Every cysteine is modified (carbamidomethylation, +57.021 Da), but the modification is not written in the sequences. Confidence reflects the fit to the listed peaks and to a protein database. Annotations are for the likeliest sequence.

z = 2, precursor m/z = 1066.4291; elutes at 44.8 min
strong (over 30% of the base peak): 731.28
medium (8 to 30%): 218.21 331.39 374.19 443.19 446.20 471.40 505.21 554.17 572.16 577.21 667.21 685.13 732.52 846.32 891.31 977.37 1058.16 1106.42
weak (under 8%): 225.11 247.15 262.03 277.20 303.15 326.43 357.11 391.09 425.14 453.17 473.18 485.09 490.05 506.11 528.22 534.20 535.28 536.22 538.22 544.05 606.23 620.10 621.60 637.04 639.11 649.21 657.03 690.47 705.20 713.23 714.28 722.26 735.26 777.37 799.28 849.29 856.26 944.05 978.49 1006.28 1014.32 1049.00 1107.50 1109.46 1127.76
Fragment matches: 247.15 -> b2+ | 303.15 -> y2+ | 357.11 -> y3-NH3+ | 374.19 -> y3+ | 473.18 -> b4-NH3+ | 490.05 -> b4+ | 505.21 -> y4+ | 506.11 -> y4+ M+1 | 554.17 -> y9++ | 620.10 -> b5-NH3+ | 713.23 -> y6-H2O+ | 731.28 -> y6+ | 846.32 -> y7+ | 977.37 -> y8+ | 978.49 -> y8+ M+1 | 1058.16 -> parent-NH3++ | 1106.42 -> y9+ | 1107.50 -> y9+ M+1
Proposed sequence: MDENM[Oxidation]EFLEMDPEMAQR (probable)
Modifications: oxidation on M5
Elemental formula: C86H134N22O33S4
Explained intensity: 42%
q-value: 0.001
Observed mass: 2130.844 Da
Residues whose order the peaks leave open: M1-D2, E3-N4, M5-L8, P12-E13, Q16-R17

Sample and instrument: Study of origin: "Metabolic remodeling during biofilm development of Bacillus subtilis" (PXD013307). Origin (species): Bacillus subtilis subsp. subtilis NCIB 3610 = ATCC 6051 = DSM 10. Enzymatic digestion was performed using trypsin. Precursors were fragmented using HCD. The fragment scans are low resolution (about ±0.5 m/z).